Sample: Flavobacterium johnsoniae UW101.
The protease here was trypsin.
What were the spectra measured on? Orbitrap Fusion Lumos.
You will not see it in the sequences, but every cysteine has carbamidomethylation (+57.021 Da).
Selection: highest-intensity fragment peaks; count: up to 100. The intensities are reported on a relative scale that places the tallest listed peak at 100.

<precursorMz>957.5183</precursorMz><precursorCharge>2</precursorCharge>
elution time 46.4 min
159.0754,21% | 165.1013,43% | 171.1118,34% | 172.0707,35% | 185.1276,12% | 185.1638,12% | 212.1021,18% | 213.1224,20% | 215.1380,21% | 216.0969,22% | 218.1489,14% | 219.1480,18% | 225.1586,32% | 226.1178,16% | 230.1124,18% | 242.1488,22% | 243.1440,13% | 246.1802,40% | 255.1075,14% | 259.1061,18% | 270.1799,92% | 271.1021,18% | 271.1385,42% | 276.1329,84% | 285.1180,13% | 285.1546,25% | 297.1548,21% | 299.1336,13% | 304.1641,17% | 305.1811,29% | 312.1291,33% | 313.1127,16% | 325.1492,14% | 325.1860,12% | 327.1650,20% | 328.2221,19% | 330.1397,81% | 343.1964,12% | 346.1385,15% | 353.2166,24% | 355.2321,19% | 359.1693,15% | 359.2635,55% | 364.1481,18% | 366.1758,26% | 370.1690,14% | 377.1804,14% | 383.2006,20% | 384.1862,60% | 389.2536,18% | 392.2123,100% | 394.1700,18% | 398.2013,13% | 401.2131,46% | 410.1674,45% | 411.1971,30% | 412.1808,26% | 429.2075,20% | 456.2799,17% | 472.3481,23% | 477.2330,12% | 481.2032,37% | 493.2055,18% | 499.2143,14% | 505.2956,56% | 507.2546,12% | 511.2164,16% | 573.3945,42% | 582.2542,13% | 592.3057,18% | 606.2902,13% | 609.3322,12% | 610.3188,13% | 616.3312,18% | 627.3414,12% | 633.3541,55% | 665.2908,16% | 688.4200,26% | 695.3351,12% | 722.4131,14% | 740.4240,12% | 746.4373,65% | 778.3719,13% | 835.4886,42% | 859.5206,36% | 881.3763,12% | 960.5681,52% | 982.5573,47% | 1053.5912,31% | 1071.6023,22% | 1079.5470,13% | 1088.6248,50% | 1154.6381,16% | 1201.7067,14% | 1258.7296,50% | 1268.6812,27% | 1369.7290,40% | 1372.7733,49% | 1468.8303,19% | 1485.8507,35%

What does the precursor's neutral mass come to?
Result 1913.022 Da; calc: (m/z − 1.00728) × 2.

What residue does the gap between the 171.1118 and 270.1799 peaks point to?
The match is valine (V): gap 99.0681, residue mass 99.0684.

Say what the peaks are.
b2 171.11; y2 246.18; b3 270.18; y3 359.26; y4 472.35; y5 573.39; y6 688.42; y7 835.49; y8 982.56; y9 1053.59; b10 1079.55; y10 1154.64; y11 1268.68; y12 1369.73

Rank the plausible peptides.
LGVFQTNTAFFDTILVK - 99%
Probably mixed in: SANGVLNGLQTLLQISSAK (2+, m/z 957.53): b2 159.08; y2 218.15; y3 305.18; b4 330.14; y4 392.21; b5 429.21; y5 505.30; y6 633.35; y7 746.44; y8 859.52; y9 960.57; y10 1088.62; y11 1201.71; y12 1258.73; y13 1372.77; y14 1485.85